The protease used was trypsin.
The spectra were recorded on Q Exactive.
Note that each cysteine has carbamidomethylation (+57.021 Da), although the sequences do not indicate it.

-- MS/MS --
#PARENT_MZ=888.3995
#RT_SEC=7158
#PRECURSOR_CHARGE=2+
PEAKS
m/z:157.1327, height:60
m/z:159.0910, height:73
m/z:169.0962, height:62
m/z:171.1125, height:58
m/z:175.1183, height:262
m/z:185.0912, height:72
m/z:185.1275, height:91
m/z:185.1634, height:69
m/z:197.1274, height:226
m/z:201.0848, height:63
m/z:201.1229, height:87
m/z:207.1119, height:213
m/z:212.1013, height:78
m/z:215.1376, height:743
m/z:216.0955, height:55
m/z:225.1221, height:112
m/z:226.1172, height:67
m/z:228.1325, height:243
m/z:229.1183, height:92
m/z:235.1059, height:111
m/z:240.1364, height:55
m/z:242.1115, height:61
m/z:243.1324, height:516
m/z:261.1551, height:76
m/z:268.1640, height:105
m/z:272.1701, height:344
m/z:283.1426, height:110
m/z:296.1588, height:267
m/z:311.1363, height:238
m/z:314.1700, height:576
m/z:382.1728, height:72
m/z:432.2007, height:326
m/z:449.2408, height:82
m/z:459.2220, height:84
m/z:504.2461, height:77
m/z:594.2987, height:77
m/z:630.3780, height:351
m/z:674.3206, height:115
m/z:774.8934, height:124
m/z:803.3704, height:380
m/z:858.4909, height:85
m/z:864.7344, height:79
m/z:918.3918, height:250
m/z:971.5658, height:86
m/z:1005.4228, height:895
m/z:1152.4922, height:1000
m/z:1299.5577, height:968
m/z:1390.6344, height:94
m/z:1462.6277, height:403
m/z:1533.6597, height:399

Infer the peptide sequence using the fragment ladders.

Precursor record: m/z 888.3995 | charge 2+ | neutral mass 1774.784 Da.

y series, read from the C-terminus, starting from water plus a proton (19.018):
y1 175.1183: +156.1005 = R
y2 272.1701: +97.0518 = P
y3 432.2007: +160.0306 = C(+57.02)
y5 674.3206: +242.1199 = a gap, perhaps E + L/I, or K + N, or N + Q
y6 803.3704: +129.0498 = E
y7 918.3918: +115.0214 = D
y8 1005.4228: +87.0310 = S
y9 1152.4922: +147.0694 = F
y10 1299.5577: +147.0655 = F
y11 1462.6277: +163.0700 = Y
y12 1533.6597: +71.0320 = A
The whole peptide (MH+) lies 242.13 above the last y ion, matching a gap, perhaps E + L/I, or K + N

Here is the b series, read from the N-terminus and starting from a proton (1.007):
b2 243.1324: +242.1251 = a gap, perhaps E + L/I, or K + N
b3 314.1700: +71.0376 = A

What the steps support is [gap 242.1251]AYFFSDE[gap 242.1199]CPR; they leave the rest open.

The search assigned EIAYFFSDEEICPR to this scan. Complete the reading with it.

The gap of 242.1251 is EI, calculated 242.127.
The gap of 242.1199 is EI, calculated 242.127.
The whole peptide comes to 1774.787 Da, against 1774.784 measured.

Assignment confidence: 0.99
Marked peaks: 1152.4922 y9, 1299.5577 y10, 1005.4228 y8, 215.1376 a2, 314.1700 b3, 243.1324 b2, 1462.6277 y11, 1533.6597 y12, 803.3704 y6, 272.1701 y2, 432.2007 y3, 296.1588 b3-H2O, 175.1183 y1, 918.3918 y7, 311.1363 int YF, 207.1119 int AY-CO, 674.3206 y5, 225.1221 b2-H2O, 235.1059 int AY, 283.1426 int YF-CO, 185.1275 int IA, 459.2220 b4-H2O, 382.1728 int AYF, 157.1327 int IA-CO